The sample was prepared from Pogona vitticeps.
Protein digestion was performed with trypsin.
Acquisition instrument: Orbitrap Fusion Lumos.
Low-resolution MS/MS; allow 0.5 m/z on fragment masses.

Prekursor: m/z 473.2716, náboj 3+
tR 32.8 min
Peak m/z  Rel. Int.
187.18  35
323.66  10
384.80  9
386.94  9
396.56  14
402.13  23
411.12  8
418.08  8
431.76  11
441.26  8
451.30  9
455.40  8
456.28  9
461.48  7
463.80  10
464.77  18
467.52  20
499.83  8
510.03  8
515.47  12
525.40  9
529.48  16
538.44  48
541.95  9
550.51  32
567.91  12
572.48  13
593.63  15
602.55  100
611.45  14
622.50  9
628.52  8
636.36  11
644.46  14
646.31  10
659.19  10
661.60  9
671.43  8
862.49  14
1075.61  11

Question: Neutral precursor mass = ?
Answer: Using (m/z − 1.00728) × 3, the mass is 1416.793 Da.

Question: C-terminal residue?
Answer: Lysine (K)

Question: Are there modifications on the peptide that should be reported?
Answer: Negative.

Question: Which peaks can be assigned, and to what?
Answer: 646.31 is y5+; 323.66 is y5++; 862.49 is y7+; 431.76 is y7++; 510.03 is y9++; 1075.61 is y10+; 538.44 is y10++; 602.55 is y11++; 402.13 is y11+++; 659.19 is y12++; 386.94 is b8++; 515.47 is b10++; 636.36 is b12++; 529.48 is y10-H2O++; 187.18 is a2+; 467.52 is precursor-H2O+++

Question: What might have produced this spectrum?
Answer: TIKGGVSETRIEK
Confidence: 99%

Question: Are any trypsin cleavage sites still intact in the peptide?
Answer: Missed sites: 2, after K3 and R10.

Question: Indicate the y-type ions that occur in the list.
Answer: y5, y7, y9, y10, y11 and y12.